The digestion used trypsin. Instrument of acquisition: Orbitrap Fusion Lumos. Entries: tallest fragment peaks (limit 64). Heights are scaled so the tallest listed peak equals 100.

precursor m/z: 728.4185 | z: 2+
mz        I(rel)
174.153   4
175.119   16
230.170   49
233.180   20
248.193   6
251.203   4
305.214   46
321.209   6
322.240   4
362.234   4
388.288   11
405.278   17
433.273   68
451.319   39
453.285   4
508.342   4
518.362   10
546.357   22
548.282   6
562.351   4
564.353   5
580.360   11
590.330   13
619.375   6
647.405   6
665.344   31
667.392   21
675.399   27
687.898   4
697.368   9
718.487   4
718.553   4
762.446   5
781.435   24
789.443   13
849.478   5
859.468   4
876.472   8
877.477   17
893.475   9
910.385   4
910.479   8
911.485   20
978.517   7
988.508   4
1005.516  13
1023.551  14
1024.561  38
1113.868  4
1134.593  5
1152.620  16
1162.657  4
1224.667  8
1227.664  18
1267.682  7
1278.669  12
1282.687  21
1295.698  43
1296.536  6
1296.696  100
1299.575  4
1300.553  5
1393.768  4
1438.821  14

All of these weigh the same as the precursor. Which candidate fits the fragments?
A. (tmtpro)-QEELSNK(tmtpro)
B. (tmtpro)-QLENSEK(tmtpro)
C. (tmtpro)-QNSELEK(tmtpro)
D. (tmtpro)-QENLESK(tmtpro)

B
For the b and y ions, the match counts are 4 for A, 11 for B, 6 for C and 6 for D.

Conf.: near certain, 99%
Fragment annotation: 451.319 (y1) | 580.360 (y2) | 667.392 (y3) | 781.435 (y4) | 910.479 (y5) | 433.273 (b1) | 546.357 (b2) | 675.399 (b3) | 789.443 (b4) | 876.472 (b5) | 1005.516 (b6) | 562.351 (y2-H2O) | 405.278 (a1) | 518.362 (a2) | 647.405 (a3) | 305.214 (cleaved tag)